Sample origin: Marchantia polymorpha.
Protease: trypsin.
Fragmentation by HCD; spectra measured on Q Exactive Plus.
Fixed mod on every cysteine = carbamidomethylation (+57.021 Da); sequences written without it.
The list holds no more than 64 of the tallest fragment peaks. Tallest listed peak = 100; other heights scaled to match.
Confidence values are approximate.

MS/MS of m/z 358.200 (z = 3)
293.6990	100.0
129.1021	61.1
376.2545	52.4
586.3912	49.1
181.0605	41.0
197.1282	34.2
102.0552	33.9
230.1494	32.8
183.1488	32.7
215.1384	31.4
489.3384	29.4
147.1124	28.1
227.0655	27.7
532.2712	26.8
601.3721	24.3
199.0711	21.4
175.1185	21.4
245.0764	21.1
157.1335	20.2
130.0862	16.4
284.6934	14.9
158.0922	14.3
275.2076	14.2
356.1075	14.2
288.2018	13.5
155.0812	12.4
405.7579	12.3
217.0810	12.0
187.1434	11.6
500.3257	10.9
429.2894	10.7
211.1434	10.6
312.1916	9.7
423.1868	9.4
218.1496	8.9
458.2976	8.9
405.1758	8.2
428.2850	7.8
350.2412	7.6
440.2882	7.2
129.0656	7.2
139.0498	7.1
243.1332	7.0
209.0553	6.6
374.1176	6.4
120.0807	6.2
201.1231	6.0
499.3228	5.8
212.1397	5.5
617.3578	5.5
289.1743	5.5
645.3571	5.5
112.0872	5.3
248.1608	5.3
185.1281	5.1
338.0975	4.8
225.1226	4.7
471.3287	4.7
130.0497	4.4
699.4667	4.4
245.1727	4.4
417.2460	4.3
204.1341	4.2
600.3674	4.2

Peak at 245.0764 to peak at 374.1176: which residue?
The residue mass of glutamate (E) is 129.0426, which matches the gap of 129.0412.

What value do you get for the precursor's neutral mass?
A neutral mass of 1071.578 Da follows from (m/z − 1.00728) × 3.

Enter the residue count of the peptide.
9 residues in total.

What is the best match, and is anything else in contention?
- EDELPITKK (almost certain)

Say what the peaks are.
102.0552: a1
129.1021: y1-H2O
130.0862: y1-NH3
147.1124: y1
183.1488: int(LP-CO)
187.1434: int(IT-CO)
197.1282: int(IT-H2O)
211.1434: int(LP)
212.1397: int(TK-H2O)
215.1384: int(IT)
217.0810: a2
225.1226: int(EL-H2O)
227.0655: b2-H2O
230.1494: int(TK)
243.1332: int(EL)
245.0764: b2
245.1727: y4++
275.2076: y2
284.6934: y5-H2O++
293.6990: y5++
312.1916: int(PIT)
350.2412: y6++
356.1075: b3-H2O
374.1176: b3
376.2545: y3
405.7579: y7-H2O++
440.2882: int(PITK)
471.3287: y4-H2O
489.3384: y4
586.3912: y5

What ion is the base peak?
The peak at m/z 293.6990 is assigned to y5++, which represents the last 5 residues (PITKK), charge 2+.

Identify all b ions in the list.
b2 and b3.

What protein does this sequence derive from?
PPIase cyclophilin-type domain-containing protein (Mp_6g17300, A0AAF6BSZ6), residues 93 to 101.